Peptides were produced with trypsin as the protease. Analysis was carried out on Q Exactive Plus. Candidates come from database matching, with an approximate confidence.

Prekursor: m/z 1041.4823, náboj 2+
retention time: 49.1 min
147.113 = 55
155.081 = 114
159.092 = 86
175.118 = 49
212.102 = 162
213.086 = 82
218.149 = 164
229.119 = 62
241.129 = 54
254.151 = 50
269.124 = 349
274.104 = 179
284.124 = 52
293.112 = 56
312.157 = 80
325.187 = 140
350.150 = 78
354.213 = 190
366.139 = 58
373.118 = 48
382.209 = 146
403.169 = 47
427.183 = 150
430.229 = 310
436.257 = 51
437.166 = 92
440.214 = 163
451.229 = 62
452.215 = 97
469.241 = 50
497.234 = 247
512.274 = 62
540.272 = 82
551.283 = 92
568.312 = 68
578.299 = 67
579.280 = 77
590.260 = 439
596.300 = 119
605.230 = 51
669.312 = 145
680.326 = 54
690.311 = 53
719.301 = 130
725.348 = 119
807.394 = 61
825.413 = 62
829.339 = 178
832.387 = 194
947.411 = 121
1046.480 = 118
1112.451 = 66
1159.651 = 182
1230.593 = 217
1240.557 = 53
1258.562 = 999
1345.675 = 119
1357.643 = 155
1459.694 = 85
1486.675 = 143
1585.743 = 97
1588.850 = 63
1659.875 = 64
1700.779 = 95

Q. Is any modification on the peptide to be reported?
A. The answer is yes: carbamidomethylation on C15.

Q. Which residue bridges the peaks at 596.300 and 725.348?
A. The gap is 129.048, which matches glutamate (E), residue mass 129.043.

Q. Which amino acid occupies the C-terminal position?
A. Lysine (K)

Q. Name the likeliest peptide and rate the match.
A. GPNLDVEVPDVDLEC[+57.0215]PDAK
Reliability: 0.90

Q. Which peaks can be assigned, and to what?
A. 1258.562 [y(11)], 590.260 [y(5)], 269.124 [b(3)], 430.229 [y(4)], 497.234 [b(5)], 832.387 [y(7)], 354.213 [a(4)], 218.149 [y(2)], 440.214 [PNLD internal], 212.102 [PN internal], 1357.643 [y(12)], 427.183 [PDVD internal], 382.209 [b(4)], 669.312 [PDVDLE internal], 1486.675 [y(13)], 325.187 [PNL internal], 719.301 [y(6)], 947.411 [y(8)], 1345.675 [b(13)-H2O], 596.300 [b(6)], 725.348 [b(7)], 1046.480 [y(9)], 155.081 [b(2)], 1585.743 [y(14)], 1700.779 [y(15)], 213.086 [PD internal], 312.157 [VPD internal], 579.280 [b(6)-NH3], 568.312 [a(6)], 578.299 [b(6)-H2O], 229.119 [LD internal], 807.394 [b(8)-NH3], 147.113 [y(1)], 241.129 [a(3)], 1240.557 [y(11)-H2O], 284.124 [PDA internal], 469.241 [a(5)], 373.118 [C[+57.0215]PD internal]

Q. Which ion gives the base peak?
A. Assignment for m/z 1258.562: y(11), i.e. the last 11 residues (PDVDLECPDAK), charge 1+.

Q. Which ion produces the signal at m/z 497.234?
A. The peak at m/z 497.234 is assigned to b(5), which represents the first 5 residues (GPNLD), charge 1+.